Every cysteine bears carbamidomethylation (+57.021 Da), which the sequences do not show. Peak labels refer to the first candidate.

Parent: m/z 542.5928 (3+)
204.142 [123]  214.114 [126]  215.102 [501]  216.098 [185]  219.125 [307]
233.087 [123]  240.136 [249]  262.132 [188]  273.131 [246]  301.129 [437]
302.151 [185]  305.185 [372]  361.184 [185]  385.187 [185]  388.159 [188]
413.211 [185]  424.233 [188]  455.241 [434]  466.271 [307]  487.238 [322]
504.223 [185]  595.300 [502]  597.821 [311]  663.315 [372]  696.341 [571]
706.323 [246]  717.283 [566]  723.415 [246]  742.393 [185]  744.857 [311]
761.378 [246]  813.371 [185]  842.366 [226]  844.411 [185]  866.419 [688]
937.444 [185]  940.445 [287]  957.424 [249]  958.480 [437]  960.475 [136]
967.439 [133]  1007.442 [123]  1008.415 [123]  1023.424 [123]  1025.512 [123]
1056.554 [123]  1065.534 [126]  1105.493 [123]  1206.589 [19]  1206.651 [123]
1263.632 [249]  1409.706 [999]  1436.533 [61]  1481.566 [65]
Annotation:
  466.271 y4
  595.300 y5 +E
  723.415 y6 +K
  455.241 y7++ +W
  663.315 y11++
  744.857 y12++ +Y
  301.129 b2 +HY
  388.159 b3 +S
  487.238 b4 +V
  717.283 b6 +DD
  273.131 a2
Top hit: HYSVDDWKEFATK
Probability: 99%
PTMs: none
Elemental formula: C75H104N18O23
Matched intensity: 28%
Bonds covered: 8 of 12
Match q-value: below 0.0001
Precursor neutral mass: 1624.757 Da
Order not fixed by the main ion series: F10-K13

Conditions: The sample analysed here came from Oncorhynchus mykiss. Sample details: material: posterior intestinal mucosa; treatment: Yersinia ruckeri biotype 1 (CSF007-82) bath exposure; time: 3 days post exposure; extract: FASP tryptic digest. The enzyme used for digestion was trypsin. What were the spectra measured on? TripleTOF 5600.